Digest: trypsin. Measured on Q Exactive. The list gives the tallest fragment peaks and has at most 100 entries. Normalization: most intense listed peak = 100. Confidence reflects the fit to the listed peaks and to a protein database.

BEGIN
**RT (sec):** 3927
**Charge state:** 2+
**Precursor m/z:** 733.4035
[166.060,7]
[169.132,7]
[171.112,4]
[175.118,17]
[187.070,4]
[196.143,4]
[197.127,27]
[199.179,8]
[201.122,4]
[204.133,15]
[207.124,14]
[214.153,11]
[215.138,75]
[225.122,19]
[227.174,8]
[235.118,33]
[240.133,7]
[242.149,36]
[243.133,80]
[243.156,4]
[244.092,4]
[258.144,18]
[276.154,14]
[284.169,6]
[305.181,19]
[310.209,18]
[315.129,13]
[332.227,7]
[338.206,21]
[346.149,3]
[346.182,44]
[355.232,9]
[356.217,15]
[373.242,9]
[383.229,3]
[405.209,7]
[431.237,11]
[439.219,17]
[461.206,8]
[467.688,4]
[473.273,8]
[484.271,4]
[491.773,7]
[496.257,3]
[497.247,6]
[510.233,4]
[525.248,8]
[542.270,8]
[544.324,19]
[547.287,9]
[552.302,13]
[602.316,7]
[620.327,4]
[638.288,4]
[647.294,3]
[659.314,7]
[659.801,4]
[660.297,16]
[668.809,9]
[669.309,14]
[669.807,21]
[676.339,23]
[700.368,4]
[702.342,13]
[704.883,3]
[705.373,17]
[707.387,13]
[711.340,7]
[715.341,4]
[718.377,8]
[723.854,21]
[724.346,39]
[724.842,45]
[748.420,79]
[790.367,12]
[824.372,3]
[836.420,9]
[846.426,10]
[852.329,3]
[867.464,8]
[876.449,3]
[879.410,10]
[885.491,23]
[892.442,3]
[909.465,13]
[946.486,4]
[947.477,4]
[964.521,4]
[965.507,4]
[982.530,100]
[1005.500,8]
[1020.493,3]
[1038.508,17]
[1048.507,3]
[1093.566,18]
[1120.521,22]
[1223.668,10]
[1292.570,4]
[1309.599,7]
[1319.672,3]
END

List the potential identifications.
{"ELLQPHPVLYEK": "confident"}

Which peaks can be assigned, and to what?
a2 215.138, b2-H2O 225.122, b2 243.133, y2-H2O 258.144, y2 276.154, int. PVL 310.209, b3-H2O 338.206, int. LLQ 355.232, b3 356.217, int. PHPV 431.237, y3 439.219, int. PVLY 473.273, b4 484.271, y8++ 491.773, int. PHPVL 544.324, y9-NH3++ 547.287, y4 552.302, int. PVLYE 602.316, b6-H2O 700.368, int. PHPVLY 707.387, b6 718.377, y6 748.420, y7-H2O 867.464, y7 885.491, y8-H2O 964.521, y8-NH3 965.507, y8 982.530, y9-NH3 1093.566, y10 1223.668

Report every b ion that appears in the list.
b2, b3, b4 and b6.

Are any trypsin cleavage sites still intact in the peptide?
No missed sites.

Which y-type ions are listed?
y2, y3, y4, y6, y7, y8 and y10.

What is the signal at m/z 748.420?
m/z: 748.420 | Ion: y6 | Description: the last 6 residues (PVLYEK), charge 1+